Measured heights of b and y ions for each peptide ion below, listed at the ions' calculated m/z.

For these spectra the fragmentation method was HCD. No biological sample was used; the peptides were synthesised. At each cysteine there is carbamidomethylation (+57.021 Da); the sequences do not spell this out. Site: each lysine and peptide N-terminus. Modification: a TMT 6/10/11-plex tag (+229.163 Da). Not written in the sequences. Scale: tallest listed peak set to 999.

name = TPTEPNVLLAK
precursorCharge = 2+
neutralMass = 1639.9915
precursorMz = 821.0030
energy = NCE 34
|Ion m/z|Height|ion|
|-----|-----|-----|
|331.218|999|b1|
|376.276|360|y1|
|447.313|420|y2|
|492.326|40|y7 2+|
|529.318|80|b3|
|560.397|330|y3|
|655.898|110|y10 2+|
|658.361|460|b4|
|673.481|280|y4|
|772.549|70|y5|
|869.457|80|b6|
|886.592|30|y6|
|968.525|90|b7|
|983.645|450|y7|
|1081.609|90|b8|
|1112.688|30|y8|
|1194.693|60|b9|
|1213.735|30|y9|
|1265.730|30|b10|
|1310.788|240|y10|

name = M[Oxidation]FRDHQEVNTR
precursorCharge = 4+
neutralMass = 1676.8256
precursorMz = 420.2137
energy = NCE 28
|Ion m/z|Height|ion|
|-----|-----|-----|
|175.119|60|y1|
|245.143|30|y4 2+|
|276.167|110|y2|
|311.492|60|b5 3+|
|354.178|330|b6 3+|
|373.693|60|y6 2+|
|377.206|10|b1|
|390.210|709|y3|
|397.192|639|b7 3+|
|398.205|300|b4 2+|
|430.215|70|b8 3+|
|442.223|20|y7 2+|
|466.734|999|b5 2+|
|468.229|40|b9 3+|
|489.278|440|y4|
|530.763|150|b6 2+|
|595.285|230|b7 2+|
|618.321|240|y5|
|644.819|20|b8 2+|
|746.379|30|y6|

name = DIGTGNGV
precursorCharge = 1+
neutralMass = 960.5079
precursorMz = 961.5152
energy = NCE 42
|Ion m/z|Height|ion|
|-----|-----|-----|
|345.197|999|b1|
|458.281|110|b2|
|515.303|140|b3|
|616.350|40|b4|
|673.372|30|b5|
|787.415|20|b6|

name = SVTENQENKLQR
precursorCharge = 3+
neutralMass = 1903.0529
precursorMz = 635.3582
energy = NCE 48
|Ion m/z|Height|ion|
|-----|-----|-----|
|175.119|999|y1|
|303.178|190|y2|
|317.202|929|b1|
|387.263|50|y4 2+|
|416.271|719|b2|
|444.285|90|y5 2+|
|508.806|10|y6 2+|
|517.318|430|b3|
|572.835|20|y7 2+|
|629.857|30|y8 2+|
|646.361|340|b4|
|694.378|20|y9 2+|
|744.902|60|y10 2+|
|760.404|170|b5|
|773.519|20|y4|
|794.436|10|y11 2+|
|865.478|20|b11 2+|
|887.562|40|y5|
|888.462|60|b6|
|1016.605|20|y6|
|1017.505|30|b7|
|1131.548|30|b8|
|1144.664|10|y7|
|1258.707|20|y8|